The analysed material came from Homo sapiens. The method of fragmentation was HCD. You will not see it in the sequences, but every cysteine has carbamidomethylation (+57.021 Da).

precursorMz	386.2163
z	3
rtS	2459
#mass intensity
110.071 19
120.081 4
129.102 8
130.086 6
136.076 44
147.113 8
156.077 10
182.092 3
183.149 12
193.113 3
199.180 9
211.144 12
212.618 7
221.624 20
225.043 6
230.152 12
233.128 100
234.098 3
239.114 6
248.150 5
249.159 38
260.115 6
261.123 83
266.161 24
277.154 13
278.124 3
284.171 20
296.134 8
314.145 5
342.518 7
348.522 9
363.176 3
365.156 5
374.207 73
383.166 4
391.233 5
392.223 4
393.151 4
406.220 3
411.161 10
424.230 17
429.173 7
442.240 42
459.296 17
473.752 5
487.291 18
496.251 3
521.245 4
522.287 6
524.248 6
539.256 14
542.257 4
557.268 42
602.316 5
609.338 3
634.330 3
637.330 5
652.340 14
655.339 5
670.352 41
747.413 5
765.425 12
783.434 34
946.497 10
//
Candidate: LPYLIDGTHK
Confidence: 0.99
Formula: C54H85N13O15; Mass error: -1.5 ppm; Intensity explained: 85%; Source protein: Glutathione S-transferase Mu 2 (GSTM2, P28161); Location: 60-69; Taxon: Homo sapiens; Order not shown by the fragments: none
Interpreted peaks: 110.071 = immonium H, 129.102 = y1-18, 130.086 = y1-17, 136.076 = immonium Y, 147.113 = y1, 183.149 = a2, 193.113 = y3^2, 211.144 = b2, 212.618 = y4-18^2, 221.624 = y4^2, 233.128 = int(PY-28), 239.114 = int(TH), 249.159 = int(YL-28), 261.123 = int(PY), 266.161 = y2-18, 277.154 = int(YL), 278.124 = int(GTH-18), 284.171 = y2, 296.134 = int(GTH), 348.522 = y9^3, 374.207 = b3, 392.223 = y7^2, 411.161 = int(DGTH), 424.230 = y4-18, 442.240 = y4, 459.296 = a4, 473.752 = y8^2, 487.291 = b4, 539.256 = y5-18, 557.268 = y5, 602.316 = int(PYLID), 652.340 = y6-18, 670.352 = y6, 765.425 = y7-18, 783.434 = y7, 946.497 = y8